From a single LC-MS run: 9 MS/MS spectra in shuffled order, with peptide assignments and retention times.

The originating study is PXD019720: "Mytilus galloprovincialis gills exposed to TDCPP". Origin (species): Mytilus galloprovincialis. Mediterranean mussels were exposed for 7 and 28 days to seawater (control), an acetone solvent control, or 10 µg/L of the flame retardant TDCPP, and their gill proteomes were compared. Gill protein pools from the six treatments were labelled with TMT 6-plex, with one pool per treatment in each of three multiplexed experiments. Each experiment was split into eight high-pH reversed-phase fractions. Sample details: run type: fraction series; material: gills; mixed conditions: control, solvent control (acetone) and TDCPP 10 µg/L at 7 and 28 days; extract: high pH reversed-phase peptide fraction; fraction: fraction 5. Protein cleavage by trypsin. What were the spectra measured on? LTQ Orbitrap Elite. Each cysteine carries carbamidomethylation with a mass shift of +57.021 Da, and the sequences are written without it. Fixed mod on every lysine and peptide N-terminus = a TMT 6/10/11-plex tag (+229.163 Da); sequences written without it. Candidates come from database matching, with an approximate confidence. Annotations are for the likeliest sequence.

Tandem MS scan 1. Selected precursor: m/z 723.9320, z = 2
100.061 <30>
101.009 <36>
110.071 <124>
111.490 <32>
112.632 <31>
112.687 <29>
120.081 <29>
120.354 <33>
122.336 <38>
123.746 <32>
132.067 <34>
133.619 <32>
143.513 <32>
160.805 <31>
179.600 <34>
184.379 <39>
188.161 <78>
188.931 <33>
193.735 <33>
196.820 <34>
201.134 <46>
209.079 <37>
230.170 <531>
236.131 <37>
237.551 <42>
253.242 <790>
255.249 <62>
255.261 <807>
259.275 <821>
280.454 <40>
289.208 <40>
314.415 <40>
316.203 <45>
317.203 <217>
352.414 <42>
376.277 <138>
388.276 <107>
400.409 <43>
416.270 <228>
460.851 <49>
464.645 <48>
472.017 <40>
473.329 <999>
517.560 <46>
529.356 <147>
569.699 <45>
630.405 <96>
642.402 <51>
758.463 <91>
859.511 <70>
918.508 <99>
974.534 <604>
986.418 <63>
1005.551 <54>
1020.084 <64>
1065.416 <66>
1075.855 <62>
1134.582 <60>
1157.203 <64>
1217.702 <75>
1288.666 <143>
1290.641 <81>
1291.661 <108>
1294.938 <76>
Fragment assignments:
y1 +K: 376.277
y2 +P: 473.329
y6: 918.508
b1 +S: 317.203
b2 +V: 416.270
b3 +L: 529.356
b4 +T: 630.405
b5 +Q: 758.463
b6 +T: 859.511
b7 +D: 974.534
a1: 289.208
a2: 388.276
whole tag: 230.170
Proposed peptides: {"SVLTQTDPK": "high, 99%"}
Eluted at 85.4 min

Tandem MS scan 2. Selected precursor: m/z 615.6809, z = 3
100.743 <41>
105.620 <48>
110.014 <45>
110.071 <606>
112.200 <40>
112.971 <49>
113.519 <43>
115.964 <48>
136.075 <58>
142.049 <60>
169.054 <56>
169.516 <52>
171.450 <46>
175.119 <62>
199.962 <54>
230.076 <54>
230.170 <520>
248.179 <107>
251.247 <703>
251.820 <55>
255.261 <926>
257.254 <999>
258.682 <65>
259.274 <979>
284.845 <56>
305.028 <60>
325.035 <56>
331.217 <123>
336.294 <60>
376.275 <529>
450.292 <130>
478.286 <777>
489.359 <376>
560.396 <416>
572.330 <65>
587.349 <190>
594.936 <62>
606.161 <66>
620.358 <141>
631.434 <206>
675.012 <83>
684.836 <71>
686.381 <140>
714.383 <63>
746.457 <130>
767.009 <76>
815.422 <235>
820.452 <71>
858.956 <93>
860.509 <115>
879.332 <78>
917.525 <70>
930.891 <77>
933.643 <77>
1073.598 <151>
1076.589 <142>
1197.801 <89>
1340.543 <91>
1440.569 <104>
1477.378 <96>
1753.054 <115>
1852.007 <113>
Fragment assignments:
y1 +K: 376.275
y2 +L: 489.359
y3 +A: 560.396
y4 +A: 631.434
y5 +D: 746.457
y6 +N: 860.509
y7 +G: 917.525
b1 +T: 331.217
b2 +F: 478.286
b4 +HA: 686.381
b5 +E: 815.422
a2: 450.292
a3: 587.349
imm. H: 110.071
whole tag: 230.170
Proposed peptides: {"TFHAELGNDAALK": "high, 99%"}
Eluted at 103.1 min

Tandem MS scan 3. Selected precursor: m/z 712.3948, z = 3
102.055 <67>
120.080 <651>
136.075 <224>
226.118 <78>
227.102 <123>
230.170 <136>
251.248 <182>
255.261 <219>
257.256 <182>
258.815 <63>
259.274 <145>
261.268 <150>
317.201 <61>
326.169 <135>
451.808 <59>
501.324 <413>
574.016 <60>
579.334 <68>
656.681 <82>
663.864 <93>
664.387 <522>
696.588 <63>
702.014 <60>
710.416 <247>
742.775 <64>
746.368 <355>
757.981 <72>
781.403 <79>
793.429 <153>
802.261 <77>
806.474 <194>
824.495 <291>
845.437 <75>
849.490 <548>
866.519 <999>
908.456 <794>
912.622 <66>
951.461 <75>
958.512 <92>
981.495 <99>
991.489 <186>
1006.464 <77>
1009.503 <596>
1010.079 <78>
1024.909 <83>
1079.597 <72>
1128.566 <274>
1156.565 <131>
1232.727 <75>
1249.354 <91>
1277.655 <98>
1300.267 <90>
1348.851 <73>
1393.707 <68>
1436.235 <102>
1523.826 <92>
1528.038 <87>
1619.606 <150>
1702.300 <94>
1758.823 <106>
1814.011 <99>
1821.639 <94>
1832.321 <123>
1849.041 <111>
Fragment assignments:
y7: 866.519
b1 +S: 317.201
b3 +AL: 501.324
b4 +Y: 664.387
b5 +E: 793.429
b6 +D: 908.456
b7 +T: 1009.503
b8 +F: 1156.565
y7-NH3: 849.490
b7-H2O: 991.489
int(PE): 227.102
int(PEV): 326.169
imm. E: 102.055
imm. F: 120.080
imm. Y: 136.075
whole tag: 230.170
Proposed peptides: {"SALYEDTFIPEVIRPR": "high, 99%"}
Eluted at 160.6 min

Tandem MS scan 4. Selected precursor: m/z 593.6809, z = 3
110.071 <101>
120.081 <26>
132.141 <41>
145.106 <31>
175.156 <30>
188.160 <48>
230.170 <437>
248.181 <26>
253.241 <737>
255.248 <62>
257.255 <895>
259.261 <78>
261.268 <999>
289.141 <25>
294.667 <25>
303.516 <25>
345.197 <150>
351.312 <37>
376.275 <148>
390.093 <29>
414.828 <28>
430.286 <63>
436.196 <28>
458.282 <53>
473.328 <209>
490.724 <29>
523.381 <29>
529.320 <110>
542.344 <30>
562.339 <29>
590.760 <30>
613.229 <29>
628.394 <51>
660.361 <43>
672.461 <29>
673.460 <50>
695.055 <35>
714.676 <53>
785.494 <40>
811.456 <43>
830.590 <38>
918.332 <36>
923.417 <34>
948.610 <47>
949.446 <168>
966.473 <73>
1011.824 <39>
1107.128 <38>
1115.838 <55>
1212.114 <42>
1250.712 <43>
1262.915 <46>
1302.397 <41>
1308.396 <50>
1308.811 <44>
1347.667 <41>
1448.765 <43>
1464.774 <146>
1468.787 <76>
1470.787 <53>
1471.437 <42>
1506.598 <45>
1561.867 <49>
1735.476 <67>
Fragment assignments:
y1 +K: 376.275
y2 +P: 473.328
y3 +K: 830.590
y7: 1250.712
b1 +D: 345.197
b2 +I: 458.282
b3 +A: 529.320
b4 +M: 660.361
b7 +SSD: 949.446
a2: 430.286
whole tag: 230.170
Proposed peptides: {"DIAMSSDKPK": "high, 99%"}
Eluted at 81.6 min

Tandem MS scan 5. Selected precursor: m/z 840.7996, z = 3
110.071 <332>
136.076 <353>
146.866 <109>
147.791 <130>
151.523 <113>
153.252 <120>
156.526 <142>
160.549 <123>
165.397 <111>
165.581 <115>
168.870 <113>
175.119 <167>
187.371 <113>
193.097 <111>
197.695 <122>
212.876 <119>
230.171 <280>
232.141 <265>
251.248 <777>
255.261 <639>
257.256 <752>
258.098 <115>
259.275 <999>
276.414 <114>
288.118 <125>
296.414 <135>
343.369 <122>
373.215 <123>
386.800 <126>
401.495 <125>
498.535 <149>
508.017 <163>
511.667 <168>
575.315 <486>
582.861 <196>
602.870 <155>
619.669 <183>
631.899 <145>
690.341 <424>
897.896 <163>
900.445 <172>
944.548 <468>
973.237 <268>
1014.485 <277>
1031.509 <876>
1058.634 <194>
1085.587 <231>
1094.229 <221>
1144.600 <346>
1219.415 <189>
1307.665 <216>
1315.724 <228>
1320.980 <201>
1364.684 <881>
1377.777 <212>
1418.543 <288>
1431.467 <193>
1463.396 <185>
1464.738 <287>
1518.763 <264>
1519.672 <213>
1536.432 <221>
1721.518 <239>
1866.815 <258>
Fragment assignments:
y1 +R: 175.119
y2 +G: 232.141
y5 +LTE: 575.315
y6 +D: 690.341
y9 +NNI: 1031.509
y10 +I: 1144.600
y11 +Y: 1307.665
y12 +G: 1364.684
b5: 944.548
y8-NH3: 900.445
y9-NH3: 1014.485
int(TEG): 288.118
imm. Y: 136.076
whole tag: 230.171
Proposed peptides: {"KGEGNLVGYINNIDLTEGR": "high, 99%"}
Eluted at 145.9 min

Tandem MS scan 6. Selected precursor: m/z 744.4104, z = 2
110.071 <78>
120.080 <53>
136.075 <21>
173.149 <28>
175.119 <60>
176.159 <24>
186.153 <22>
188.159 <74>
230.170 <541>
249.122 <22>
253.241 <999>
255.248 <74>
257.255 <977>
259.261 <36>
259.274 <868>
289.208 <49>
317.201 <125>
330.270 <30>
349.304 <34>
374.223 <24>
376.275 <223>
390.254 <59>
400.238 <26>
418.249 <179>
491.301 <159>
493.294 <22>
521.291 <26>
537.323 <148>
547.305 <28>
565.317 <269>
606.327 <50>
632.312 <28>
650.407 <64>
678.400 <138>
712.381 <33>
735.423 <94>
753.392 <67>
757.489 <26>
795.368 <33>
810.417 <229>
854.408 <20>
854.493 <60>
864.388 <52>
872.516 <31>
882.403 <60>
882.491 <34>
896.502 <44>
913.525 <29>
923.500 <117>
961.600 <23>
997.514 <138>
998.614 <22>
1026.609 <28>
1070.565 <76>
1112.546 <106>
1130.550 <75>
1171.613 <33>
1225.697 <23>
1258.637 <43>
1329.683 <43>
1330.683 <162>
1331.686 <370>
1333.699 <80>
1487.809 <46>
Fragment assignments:
y1 +K: 376.275
y2 +D: 491.301
y3 +D: 606.327
y4 +F: 753.392
y5 +G: 810.417
y6 +I: 923.500
y7 +F: 1070.565
y8 +T: 1171.613
b1 +S: 317.201
b2 +T: 418.249
b3 +F: 565.317
b4 +I: 678.400
b5 +G: 735.423
b6 +F: 882.491
b7 +D: 997.514
b8 +D: 1112.546
b2-H2O: 400.238
b3-H2O: 547.305
a1: 289.208
a2: 390.254
a3: 537.323
a4: 650.407
a6: 854.493
parent: 1487.809
imm. F: 120.080
whole tag: 230.170
Proposed peptides: {"STFIGFDDK": "high, 99%"}
Eluted at 134.5 min

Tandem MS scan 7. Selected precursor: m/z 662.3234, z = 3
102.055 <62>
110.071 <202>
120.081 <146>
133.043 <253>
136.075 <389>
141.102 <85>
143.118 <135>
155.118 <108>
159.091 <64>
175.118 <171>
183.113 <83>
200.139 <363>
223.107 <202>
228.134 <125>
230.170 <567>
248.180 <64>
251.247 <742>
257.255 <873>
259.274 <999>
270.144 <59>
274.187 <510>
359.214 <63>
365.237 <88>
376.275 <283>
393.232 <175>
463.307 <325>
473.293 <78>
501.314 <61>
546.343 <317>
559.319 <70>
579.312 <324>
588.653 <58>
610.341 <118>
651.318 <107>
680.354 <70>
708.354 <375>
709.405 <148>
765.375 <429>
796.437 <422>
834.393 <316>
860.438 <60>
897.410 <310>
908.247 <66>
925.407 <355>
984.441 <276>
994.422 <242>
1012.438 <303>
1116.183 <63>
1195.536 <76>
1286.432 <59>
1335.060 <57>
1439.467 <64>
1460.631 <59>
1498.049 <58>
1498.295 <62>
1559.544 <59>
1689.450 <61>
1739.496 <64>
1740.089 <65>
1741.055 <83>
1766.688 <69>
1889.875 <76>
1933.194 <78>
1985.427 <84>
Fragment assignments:
y1 +K: 376.275
y2 +S: 463.307
y3 +M(ox): 610.341
y5 +SY: 860.438
b1 +Y: 393.232
b2 +W: 579.312
b3 +E: 708.354
b4 +G: 765.375
b5 +C: 925.407
b6 +S: 1012.438
y3-CH4SO: 546.343
y4-CH4SO: 709.405
y5-CH4SO: 796.437
b6-H2O: 994.422
a1: 365.237
a3: 680.354
a5: 897.410
a6: 984.441
imm. E: 102.055
imm. C(cam): 133.043
imm. Y: 136.075
imm. W: 159.091
whole tag: 230.170
Proposed peptides: {"YWEGCSISYM(ox)SK": "high, 99%"}
Eluted at 128.0 min

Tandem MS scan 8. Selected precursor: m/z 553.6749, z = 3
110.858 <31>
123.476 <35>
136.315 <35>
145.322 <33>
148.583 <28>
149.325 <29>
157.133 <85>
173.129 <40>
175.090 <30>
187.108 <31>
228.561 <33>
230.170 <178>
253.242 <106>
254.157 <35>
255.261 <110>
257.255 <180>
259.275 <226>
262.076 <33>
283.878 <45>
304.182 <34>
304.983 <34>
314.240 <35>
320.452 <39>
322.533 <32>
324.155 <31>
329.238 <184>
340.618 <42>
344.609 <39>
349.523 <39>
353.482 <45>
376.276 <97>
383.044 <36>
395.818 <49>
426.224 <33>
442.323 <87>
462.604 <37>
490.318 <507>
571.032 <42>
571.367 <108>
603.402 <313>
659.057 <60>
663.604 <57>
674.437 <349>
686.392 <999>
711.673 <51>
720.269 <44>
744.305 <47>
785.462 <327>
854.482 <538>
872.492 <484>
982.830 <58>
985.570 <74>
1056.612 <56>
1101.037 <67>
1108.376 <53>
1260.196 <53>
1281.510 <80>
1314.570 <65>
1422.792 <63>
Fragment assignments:
y1 +K: 376.276
y2 +N: 490.318
y3 +L: 603.402
y4 +A: 674.437
b1 +V: 329.238
b2 +L: 442.323
b3 +E: 571.367
b4 +D: 686.392
b5 +V: 785.462
b6 +S: 872.492
b7 +I: 985.570
b8 +A: 1056.612
b6-H2O: 854.482
int(VS): 187.108
whole tag: 230.170
Proposed peptides: {"VLEDVSIALNK": "high, 99%"}
Eluted at 176.3 min

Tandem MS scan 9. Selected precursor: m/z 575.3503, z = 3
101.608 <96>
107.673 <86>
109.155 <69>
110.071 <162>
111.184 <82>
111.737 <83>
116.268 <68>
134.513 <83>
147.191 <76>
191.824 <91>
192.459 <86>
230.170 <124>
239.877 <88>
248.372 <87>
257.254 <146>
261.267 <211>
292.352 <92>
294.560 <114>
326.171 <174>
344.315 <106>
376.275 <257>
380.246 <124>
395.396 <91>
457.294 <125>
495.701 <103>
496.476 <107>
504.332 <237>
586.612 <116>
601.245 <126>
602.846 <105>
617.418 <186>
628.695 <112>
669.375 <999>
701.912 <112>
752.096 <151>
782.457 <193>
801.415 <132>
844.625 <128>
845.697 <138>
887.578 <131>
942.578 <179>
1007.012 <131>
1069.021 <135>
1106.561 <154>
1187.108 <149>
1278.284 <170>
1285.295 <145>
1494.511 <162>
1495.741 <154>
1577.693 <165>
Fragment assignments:
y1 +K: 376.275
y2 +Q: 504.332
y3 +I: 617.418
y6 +PLD: 942.578
b2 +IN: 457.294
b4 +PD: 669.375
b5 +I: 782.457
int(PDI): 326.171
whole tag: 230.170
Proposed peptides: {"INPDIPLDIQK": "high, 99%"}
Eluted at 154.2 min